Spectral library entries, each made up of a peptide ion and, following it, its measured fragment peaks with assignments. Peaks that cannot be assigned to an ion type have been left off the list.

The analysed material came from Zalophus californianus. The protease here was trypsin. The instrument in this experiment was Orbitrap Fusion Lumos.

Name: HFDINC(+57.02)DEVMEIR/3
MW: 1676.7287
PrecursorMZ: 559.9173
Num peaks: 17
104.053 20 imm(M)
110.072 65 imm(H)
133.043 15 imm(C(cam))
175.120 43 y1
285.136 23 b2
288.205 48 y2
382.150 17 b3-H2O
400.164 36 b3
417.248 24 y3
513.249 42 b4
548.291 100 y4
627.291 27 b5
647.358 59 y5
776.401 35 y6
891.429 20 y7
902.353 22 b7
1031.392 20 b8
Est. probability: 99%

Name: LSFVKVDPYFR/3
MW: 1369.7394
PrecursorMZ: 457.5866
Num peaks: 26
120.080 25 imm(F)
136.076 20 imm(Y)
158.092 3 y1-NH3
173.128 20 a2
175.119 18 y1
183.112 2 b2-H2O
201.123 12 b2
207.113 23 int. SF-CO
228.171 8 int. VK
233.129 3 int. PY-CO
235.108 17 int. SF
261.125 3 int. PY
283.143 2 y4-NH3²⁺
291.656 3 y4²⁺
305.161 3 y2-NH3
322.188 3 y2
343.200 4 int. KVD
454.238 2 y7-NH3²⁺
462.751 7 y7²⁺
485.254 5 y3
565.283 6 y4-NH3
582.306 100 y4
697.335 12 y5
796.403 21 y6
924.499 19 y7
1023.563 6 y8
Est. probability: 99%

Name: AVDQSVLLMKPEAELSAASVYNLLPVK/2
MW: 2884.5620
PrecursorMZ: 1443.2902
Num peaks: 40
129.102 25 y1-H2O
130.086 8 y1-NH3
143.118 7 a2
147.113 25 y1
169.134 25 int. PV-CO
171.113 8 b2
197.129 15 int. PV
244.094 16 int. DQ
246.182 11 y2
260.144 11 int. MK
278.115 12 int. YN
286.141 7 b3
298.141 8 int. PEA
300.194 9 int. SVL
313.116 13 int. DQS-H2O
331.127 9 int. DQS
343.161 10 int. VDQ
343.235 100 y3
391.200 9 int. YNL
414.200 12 b4
427.184 14 int. PEAE
430.195 9 int. VDQS
456.320 23 y4
483.223 19 b5-H2O
501.233 25 b5
540.268 13 int. PEAEL
572.306 7 a6
582.292 23 b6-H2O
600.303 27 b6
683.449 8 y6
695.377 14 b7-H2O
713.388 31 b7
808.454 11 b8-H2O
826.465 24 b8
846.512 12 y7
939.495 7 b9-H2O
957.508 12 b9
1032.612 8 y9
1800.985 24 y17
1801.989 47 y17 isotope
Est. probability: 99%

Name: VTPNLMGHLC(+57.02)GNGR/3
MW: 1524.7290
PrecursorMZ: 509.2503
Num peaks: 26
110.071 20 imm(H)
173.128 77 a2
175.119 13 y1
184.109 14 int. PN-CO
200.139 23 int. NL-CO
201.123 43 b2
212.103 80 int. PN
228.135 19 int. NL
325.188 38 int. PNL
326.128 8 int. MGH
403.206 30 y4
407.194 21 y7²⁺
435.705 30 y8²⁺
442.546 19 y12³⁺
501.225 43 y9²⁺
557.768 36 y10²⁺
563.240 82 y5
606.278 21 y11-NH3²⁺
614.790 54 y11²⁺
650.312 14 int. PNLMGH
663.316 43 y12²⁺
676.322 77 y6
813.381 31 y7
870.403 100 y8
1001.443 56 y9
1114.527 17 y10
Est. probability: 99%

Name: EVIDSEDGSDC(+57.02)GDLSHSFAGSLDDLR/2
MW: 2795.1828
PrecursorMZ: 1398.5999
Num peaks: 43
175.120 20 y1
201.124 24 a2
203.067 3 int. DS
211.109 5 b2-H2O
225.099 2 int. SH
229.119 29 b2
271.178 4 y2-NH3
288.205 100 y2
298.142 4 int. IDS-H2O
314.100 5 int. DSE-H2O
316.152 5 int. IDS
324.194 4 b3-H2O
332.111 5 int. DSE
333.088 5 int. DC(+57.02)G
342.204 3 b3
375.116 3 int. DGSD
403.232 28 y3
439.222 5 b4-H2O
447.138 5 int. DSED
457.232 3 b4
518.260 8 y4
526.254 4 b5-H2O
631.344 7 y5
718.377 8 y6
775.399 35 y7
846.436 31 y8
875.401 4 y16²⁺
875.902 6 y16²⁺ isotope
993.505 27 y9
995.939 3 y19-H2O²⁺
1004.941 8 y19²⁺
1005.444 11 y19²⁺ isotope
1080.537 52 y10
1170.492 6 y22²⁺
1217.597 30 y11
1286.610 4 y12-H2O
1304.628 27 y12
1389.599 3 precursor-H2O²⁺
1390.101 7 precursor-NH3²⁺
1417.713 18 y13
1532.730 3 y14
1589.761 6 y15
1749.790 6 y16
Est. probability: 99%